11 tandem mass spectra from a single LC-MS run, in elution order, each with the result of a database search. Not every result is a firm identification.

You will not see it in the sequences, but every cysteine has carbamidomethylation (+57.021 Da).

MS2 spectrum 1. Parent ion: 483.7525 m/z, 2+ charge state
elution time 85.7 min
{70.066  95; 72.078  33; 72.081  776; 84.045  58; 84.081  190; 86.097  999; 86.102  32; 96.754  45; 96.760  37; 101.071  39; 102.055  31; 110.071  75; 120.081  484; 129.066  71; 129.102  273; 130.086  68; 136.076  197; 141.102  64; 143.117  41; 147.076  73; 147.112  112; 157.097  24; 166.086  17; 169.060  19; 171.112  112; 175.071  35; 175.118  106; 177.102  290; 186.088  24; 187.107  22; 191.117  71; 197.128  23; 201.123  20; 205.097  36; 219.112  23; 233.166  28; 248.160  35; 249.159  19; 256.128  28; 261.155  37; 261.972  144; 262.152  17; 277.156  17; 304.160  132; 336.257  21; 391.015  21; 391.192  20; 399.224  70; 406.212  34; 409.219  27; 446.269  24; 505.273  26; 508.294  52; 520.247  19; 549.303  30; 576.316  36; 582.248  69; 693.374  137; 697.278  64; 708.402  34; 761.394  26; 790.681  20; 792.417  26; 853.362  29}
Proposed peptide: SSVGQVFSR
Est. probability: 70%
Fragment ions: imm V (72.081); imm Q-NH3 (84.045); imm Q (101.071); imm F (120.081); a2 (147.076); b2 (175.071); y1 (175.118); b3-H2O (256.128); y2 (262.152); y3 (409.219); y4 (508.294); y6 (693.374)

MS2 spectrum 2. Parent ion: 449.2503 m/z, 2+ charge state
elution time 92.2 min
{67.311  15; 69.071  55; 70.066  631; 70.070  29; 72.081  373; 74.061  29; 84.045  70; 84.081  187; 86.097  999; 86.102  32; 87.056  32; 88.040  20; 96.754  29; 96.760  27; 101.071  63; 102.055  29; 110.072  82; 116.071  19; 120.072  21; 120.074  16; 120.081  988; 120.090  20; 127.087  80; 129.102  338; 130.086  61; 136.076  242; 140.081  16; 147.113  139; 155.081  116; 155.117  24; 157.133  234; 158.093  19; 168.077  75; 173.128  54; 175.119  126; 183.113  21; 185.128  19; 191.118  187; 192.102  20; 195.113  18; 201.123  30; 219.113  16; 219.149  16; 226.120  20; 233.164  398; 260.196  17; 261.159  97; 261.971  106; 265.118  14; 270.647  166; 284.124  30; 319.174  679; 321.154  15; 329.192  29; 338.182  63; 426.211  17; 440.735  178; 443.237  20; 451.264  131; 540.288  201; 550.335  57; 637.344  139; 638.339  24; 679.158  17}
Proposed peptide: FLPPNPGR
Est. probability: 70%
Fragment ions: imm P (70.066); imm L/I (86.097); imm N (87.056); imm F (120.081); int PG-CO (127.087); int PG (155.081); y1-NH3 (158.093); y1 (175.119); int PP (195.113); a2 (233.164); b2 (261.159); y5^2 (270.647); y6^2 (319.174); y3 (329.192); y4-NH3 (426.211); precursor-NH3^2 (440.735); y4 (443.237); y5 (540.288); y6 (637.344)

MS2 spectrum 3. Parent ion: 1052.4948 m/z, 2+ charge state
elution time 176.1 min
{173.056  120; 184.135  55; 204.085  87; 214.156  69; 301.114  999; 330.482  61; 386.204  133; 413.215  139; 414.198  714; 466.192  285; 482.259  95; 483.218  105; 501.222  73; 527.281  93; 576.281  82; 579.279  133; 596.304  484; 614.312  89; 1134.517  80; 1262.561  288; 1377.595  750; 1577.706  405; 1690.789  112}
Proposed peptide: unidentified

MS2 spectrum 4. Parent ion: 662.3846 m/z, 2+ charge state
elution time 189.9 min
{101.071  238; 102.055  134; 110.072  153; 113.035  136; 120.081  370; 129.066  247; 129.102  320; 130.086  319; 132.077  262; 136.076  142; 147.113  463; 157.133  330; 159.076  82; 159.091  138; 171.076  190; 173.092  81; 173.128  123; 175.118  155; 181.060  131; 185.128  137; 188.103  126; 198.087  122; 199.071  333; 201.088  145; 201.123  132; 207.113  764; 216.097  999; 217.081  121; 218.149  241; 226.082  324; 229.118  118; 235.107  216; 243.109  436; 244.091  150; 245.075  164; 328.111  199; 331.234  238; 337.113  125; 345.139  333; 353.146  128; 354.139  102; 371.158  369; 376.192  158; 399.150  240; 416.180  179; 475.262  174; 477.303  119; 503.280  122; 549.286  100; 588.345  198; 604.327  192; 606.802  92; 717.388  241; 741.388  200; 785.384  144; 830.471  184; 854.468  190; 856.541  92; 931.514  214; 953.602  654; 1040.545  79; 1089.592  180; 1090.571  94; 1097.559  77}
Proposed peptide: NQQPPVVTLLSK
Est. probability: 75%
Fragment ions: imm Q (101.071); y1-H2O (129.102); y1-NH3 (130.086); y1 (147.113); b2-NH3 (226.082); b2 (243.109); b3-NH3 (354.139); y9^2 (477.303); y8 (856.541); y9 (953.602)
Another precursor seems to contribute: SFGTTLEIVSNR [z=2] - y1 (175.118); b2 (235.107); y3 (376.192); y4 (475.262); y5 (588.345); y6 (717.388); y7 (830.471); y8 (931.514); y10 (1089.592)

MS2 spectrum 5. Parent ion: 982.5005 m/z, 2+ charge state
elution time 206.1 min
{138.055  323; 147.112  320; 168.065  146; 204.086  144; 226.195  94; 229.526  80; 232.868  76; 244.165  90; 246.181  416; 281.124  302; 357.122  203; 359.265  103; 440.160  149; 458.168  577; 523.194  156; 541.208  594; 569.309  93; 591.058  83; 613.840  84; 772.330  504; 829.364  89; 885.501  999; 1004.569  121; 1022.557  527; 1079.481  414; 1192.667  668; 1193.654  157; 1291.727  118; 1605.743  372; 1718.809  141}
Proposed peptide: none found

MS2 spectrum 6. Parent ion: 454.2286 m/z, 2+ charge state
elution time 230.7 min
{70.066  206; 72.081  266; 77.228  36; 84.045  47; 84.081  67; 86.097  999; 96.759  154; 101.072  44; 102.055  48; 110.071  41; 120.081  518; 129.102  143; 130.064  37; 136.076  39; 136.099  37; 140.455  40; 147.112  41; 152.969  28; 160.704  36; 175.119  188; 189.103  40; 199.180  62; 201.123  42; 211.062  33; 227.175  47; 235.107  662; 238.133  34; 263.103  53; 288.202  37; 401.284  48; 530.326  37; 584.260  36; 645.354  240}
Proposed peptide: not identified

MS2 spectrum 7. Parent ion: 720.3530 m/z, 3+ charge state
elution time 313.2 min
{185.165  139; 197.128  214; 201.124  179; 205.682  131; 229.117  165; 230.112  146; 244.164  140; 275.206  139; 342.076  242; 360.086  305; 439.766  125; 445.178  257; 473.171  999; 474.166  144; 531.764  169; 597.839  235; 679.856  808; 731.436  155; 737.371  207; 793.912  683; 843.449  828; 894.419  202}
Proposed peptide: unknown

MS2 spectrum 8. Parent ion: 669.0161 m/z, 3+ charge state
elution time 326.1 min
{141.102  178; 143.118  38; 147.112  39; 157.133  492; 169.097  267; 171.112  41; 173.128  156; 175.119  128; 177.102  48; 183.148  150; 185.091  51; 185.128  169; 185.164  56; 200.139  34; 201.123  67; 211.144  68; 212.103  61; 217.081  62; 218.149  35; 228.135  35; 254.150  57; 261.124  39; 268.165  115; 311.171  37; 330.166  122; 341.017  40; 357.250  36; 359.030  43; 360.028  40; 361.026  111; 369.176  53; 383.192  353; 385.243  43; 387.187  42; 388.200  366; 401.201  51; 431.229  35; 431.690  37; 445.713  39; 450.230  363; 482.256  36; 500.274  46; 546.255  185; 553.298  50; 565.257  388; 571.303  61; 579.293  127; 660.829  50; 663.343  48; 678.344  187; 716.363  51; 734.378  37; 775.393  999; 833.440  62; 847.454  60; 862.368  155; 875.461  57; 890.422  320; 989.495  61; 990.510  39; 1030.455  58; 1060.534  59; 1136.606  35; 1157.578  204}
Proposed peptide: unidentified

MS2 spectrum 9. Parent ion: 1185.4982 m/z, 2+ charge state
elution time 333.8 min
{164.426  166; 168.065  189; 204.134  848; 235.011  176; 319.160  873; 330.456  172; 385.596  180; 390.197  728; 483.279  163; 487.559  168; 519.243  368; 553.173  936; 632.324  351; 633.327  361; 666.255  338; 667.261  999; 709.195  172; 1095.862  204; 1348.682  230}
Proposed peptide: ASM[Oxidation]VLCNSRCHQSM[Oxidation]PCTNKG
Est. probability: 35%
Fragment ions: y2 (204.134)

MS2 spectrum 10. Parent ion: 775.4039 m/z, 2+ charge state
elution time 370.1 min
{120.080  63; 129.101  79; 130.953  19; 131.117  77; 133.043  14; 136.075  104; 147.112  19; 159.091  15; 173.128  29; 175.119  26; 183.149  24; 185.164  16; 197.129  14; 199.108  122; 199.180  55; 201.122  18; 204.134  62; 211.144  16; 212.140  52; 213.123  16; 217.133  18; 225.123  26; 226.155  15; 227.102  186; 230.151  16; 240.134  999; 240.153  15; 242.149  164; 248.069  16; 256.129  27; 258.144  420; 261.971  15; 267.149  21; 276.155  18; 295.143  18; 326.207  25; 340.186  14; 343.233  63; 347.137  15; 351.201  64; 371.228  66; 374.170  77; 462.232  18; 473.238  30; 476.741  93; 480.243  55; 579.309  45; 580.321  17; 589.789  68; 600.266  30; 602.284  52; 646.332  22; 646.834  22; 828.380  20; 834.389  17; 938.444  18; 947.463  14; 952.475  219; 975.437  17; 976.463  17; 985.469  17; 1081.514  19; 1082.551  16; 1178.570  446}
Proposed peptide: unidentified

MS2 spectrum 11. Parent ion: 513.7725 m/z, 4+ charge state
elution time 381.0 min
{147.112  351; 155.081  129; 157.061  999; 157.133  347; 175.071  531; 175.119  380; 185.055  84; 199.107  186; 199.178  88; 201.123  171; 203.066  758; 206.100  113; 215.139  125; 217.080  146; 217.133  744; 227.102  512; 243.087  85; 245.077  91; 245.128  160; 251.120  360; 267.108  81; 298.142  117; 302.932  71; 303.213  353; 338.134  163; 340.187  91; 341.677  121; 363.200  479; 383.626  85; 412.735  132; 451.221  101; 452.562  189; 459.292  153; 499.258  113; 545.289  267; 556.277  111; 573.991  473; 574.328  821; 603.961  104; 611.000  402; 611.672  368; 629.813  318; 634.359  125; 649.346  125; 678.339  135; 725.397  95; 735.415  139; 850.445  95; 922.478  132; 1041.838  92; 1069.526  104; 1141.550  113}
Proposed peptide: no confident match

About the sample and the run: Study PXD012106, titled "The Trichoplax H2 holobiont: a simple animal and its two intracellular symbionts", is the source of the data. Sample origin: Trichoplax sp. H2. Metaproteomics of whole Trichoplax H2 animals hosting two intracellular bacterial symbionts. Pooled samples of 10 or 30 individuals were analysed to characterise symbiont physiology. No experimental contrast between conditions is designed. Cleaved with trypsin. The mass spectrometer used was Q Exactive, with HCD as the fragmentation method.